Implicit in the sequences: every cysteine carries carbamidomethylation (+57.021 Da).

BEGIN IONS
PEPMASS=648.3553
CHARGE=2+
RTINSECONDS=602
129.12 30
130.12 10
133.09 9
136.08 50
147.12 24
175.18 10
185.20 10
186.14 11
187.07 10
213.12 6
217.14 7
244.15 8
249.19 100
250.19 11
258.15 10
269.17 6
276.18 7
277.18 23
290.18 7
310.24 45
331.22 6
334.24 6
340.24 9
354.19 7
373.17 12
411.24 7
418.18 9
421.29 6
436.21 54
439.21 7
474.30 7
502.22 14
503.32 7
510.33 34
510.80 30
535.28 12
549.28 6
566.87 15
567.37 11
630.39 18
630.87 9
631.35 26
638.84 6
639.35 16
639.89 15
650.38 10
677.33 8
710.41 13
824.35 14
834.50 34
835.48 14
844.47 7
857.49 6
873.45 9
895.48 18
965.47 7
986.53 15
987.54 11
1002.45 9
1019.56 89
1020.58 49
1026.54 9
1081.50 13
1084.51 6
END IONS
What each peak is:
147.12,y1 +K
310.24,y2 +Y
439.21,y3 +E
834.50,y7
1019.56,y9 +GQ
510.33,y9^2
566.87,y10^2 +I
277.18,b2 +YI
334.24,b3 +G
857.49,b8
986.53,b9 +E
129.12,y1-H2O
421.29,y3-H2O
535.28,y4-NH3
631.35,y5-H2O
502.22,b5-NH3
630.39,b6-NH3
249.19,a2
639.35,prec-H2O^2
835.48,y7 13C
987.54,b9 13C
1020.58,y9 13C
Candidate peptides: {"YIGQGKPIEYK": "99%"}
Modified residues: none
Chemical formula: C61H94N14O17
Calculated mass: 1294.6921 Da
Precursor mass error: +3.0 ppm
Matched intensity: 55%
Backbone bonds with an ion: 7 of 10
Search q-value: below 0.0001
Protein: DNA double-strand break repair protein Mre11 (mre11, A9A1G1)
Location: 107-117
Protein's organism: Nitrosopumilus maritimus

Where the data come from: Sample from Nitrosopumilus maritimus SCM1. Experimental condition: strain: SCM1; material: whole cells; medium: trace metal clean medium with 1 mM ammonia. For digestion, trypsin was used. Mass spectrometer used: Orbitrap Fusion. Fragment tolerance: 0.5 m/z.